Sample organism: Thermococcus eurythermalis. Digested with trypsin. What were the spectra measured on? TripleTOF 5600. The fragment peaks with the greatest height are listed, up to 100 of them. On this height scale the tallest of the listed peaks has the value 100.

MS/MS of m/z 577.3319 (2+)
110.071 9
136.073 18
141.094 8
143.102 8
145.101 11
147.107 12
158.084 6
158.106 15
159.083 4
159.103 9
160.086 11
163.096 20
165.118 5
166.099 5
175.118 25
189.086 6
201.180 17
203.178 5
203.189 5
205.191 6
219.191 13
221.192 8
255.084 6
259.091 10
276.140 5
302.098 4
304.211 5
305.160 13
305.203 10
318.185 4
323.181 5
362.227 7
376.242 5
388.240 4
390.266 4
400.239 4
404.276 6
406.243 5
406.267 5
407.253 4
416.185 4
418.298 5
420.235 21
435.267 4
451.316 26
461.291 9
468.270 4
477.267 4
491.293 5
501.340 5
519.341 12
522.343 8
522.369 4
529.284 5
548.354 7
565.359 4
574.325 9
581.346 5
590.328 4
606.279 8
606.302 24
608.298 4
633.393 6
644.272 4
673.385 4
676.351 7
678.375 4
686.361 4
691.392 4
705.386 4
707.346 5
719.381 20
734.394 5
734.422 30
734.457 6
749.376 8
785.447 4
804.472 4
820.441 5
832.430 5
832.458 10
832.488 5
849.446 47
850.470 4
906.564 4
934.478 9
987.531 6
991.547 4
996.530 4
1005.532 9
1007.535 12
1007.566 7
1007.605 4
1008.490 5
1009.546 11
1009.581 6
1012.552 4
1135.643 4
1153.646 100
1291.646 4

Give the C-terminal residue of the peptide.
Arginine (R).

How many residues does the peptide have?
Number of residues: 7.

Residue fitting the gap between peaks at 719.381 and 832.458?
It works out to 113.077, which fits leucine or isoleucine (L/I) (residue mass 113.084).

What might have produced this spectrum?
(+304.21)-DGEILFR
Posterior probability: 90%
Other candidates: none in contention

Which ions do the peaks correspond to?
y1 (175.118) | y2-NH3 (305.160) | b1 (420.235) | y3 (435.267) | b2 (477.267) | y4 (548.354) | b3 (606.302) | a4 (691.392) | b4 (719.381) | y6 (734.422) | a5 (804.472) | b5 (832.458) | parent (1153.646)

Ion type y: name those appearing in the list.
y1, y3, y4 and y6.

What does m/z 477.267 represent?
The identity of the m/z 477.267 peak is b2: the first 2 residues (DG), charge 1+.

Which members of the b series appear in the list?
b1, b2, b3, b4 and b5.